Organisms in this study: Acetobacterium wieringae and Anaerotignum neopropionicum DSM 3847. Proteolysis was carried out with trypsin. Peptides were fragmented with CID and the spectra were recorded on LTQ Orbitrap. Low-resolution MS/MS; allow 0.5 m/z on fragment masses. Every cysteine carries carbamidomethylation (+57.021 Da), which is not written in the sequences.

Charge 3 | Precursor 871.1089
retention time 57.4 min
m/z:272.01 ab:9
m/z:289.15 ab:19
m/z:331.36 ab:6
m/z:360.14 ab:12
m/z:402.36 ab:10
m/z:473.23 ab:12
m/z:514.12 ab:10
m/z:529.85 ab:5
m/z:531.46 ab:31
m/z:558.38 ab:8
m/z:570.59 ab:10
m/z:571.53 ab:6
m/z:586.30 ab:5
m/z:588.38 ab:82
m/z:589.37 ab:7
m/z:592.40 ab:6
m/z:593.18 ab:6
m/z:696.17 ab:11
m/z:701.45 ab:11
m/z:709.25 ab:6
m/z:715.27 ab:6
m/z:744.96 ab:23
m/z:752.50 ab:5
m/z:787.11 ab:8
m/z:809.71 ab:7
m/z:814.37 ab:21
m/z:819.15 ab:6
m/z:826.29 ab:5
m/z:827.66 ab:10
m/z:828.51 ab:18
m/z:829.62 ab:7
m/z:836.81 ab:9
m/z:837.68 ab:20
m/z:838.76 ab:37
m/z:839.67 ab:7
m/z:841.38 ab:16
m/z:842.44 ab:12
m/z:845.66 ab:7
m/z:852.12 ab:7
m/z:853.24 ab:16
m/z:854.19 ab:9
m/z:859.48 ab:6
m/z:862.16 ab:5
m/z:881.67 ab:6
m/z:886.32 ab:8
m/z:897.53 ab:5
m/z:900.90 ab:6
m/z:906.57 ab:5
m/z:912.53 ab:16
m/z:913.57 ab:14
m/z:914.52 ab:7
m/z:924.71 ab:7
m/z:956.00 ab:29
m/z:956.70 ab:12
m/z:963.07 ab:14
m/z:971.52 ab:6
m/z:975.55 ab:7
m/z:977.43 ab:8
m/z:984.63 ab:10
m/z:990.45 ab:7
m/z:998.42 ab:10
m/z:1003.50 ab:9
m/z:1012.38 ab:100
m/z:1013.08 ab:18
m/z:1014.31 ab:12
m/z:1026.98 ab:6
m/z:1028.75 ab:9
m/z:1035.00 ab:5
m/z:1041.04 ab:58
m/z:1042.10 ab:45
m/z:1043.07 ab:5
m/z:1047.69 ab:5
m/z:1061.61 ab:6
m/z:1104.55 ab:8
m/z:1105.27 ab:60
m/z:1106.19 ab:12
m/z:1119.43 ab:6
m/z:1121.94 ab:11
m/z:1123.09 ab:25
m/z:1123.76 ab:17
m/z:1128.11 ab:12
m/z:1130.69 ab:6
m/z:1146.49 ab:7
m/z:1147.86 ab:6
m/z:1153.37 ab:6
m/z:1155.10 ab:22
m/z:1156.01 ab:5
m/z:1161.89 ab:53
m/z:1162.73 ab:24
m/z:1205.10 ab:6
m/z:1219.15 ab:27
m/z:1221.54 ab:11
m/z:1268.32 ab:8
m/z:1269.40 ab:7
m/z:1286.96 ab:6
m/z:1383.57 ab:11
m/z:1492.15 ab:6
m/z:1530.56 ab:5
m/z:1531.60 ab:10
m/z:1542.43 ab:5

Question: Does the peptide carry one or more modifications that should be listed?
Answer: No, nothing to report.

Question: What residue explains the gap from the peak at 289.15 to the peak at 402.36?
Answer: They sit 113.21 apart, and that matches leucine or isoleucine (L/I) (residue mass 113.08).

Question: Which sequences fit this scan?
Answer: EAANKFYDALPAVVEEYLGEINR
Confidence: 0.99
Lower-ranked matches: -

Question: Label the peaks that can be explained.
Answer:
y2 289.15
b6++ 331.36
y3 402.36
y4 531.46
y5 588.38
y5 iso1 589.37
b13++ 696.17
y6 701.45
y13++ 744.96
y15++ 836.81
b17++ 956.00
y8-H2O 975.55
b18++ 1012.38
b19++ 1041.04
b10 1123.76
b21++ or y20-H2O++ 1161.89
b22++ 1219.15
y10 1221.54

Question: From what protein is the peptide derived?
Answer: Pyruvate:ferredoxin oxidoreductase (nifJ_3, A0A136WEC6, Anaerotignum neopropionicum), residues 230 to 252.

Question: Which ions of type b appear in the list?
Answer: b6, b10, b13, b17, b18, b19 and b22.

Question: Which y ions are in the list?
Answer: y2, y3, y4, y5, y6, y10, y13 and y15.

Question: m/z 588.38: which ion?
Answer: m/z 588.38 is labelled y5, which refers to the last 5 residues (GEINR), charge 1+.